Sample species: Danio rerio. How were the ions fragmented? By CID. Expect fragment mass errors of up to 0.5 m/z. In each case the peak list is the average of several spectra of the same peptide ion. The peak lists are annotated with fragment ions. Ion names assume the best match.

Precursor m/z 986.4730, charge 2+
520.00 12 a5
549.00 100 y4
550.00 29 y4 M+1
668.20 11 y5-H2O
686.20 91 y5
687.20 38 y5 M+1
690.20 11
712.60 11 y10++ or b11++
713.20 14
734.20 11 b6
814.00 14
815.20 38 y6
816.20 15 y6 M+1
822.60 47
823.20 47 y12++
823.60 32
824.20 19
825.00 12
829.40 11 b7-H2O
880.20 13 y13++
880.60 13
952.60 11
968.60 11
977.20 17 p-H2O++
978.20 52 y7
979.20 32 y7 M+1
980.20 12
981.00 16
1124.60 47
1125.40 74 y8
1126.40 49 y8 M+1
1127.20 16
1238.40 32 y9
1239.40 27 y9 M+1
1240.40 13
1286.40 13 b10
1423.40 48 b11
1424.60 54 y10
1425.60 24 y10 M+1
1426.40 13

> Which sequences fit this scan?
1) VLDGYWIFYEHPNYR [0.99]

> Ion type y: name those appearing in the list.
y4, y5, y6, y7, y8, y9, y10, y12 and y13.

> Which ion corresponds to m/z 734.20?
The identity of the m/z 734.20 peak is b6: the first 6 residues (VLDGYW), charge 1+.